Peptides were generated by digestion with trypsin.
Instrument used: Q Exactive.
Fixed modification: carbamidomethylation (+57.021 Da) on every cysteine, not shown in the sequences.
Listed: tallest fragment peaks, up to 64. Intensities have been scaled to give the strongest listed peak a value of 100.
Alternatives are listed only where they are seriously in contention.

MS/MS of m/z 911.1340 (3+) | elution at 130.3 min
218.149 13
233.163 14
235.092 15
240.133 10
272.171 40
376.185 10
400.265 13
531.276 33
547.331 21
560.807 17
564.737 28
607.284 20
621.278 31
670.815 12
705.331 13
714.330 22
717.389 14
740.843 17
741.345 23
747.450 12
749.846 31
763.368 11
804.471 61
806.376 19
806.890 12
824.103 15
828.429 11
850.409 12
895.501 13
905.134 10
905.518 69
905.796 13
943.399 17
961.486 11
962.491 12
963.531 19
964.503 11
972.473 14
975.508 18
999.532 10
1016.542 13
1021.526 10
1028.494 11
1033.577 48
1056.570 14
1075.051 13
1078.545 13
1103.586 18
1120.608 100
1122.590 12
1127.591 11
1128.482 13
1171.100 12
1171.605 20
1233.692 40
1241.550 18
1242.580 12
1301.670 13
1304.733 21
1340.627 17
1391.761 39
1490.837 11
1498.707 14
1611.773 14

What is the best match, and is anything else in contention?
{"MMKNDWHGGAIVSALSQTGSLFKPR": "99%"}

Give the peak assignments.
1120.61 (y10); 905.52 (y8); 804.47 (y7); 1033.58 (y9); 272.17 (y2); 1233.69 (y11); 1391.76 (y13); 621.28 (b11^2); 749.85 (b14^2); 564.74 (b10^2); 741.35 (b14-H2O^2+i); 714.33 (b13^2); 547.33 (y4); 1304.73 (y12); 1171.61 (y22^2+i); 963.53 (y19^2); 1103.59 (y10-NH3); 1241.55 (b11); 943.40 (b7); 560.81 (y10^2); 740.84 (b14-H2O^2); 1340.63 (b12); 235.09 (a2); 1611.77 (b15); 1498.71 (b14); 1056.57 (y20^2); 1016.54 (y9-NH3); 1128.48 (b10); 400.27 (y3); 705.33 (b13-H2O^2); 670.82 (b12^2); 1171.10 (y22^2); 747.45 (y6); 1490.84 (y14); 905.13 (prec-H2O^3)

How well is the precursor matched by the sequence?
The computed m/z is 911.1317; the error is therefore +2.5 ppm.

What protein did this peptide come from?
Small ribosomal subunit protein mS29 (DAP3, P51398, Homo sapiens), residues 296 to 320.

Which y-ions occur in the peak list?
y2, y3, y4, y6, y7, y8, y9, y10, y11, y12, y13, y14, y19, y20 and y22.

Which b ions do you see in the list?
b7, b10, b11, b12, b13, b14 and b15.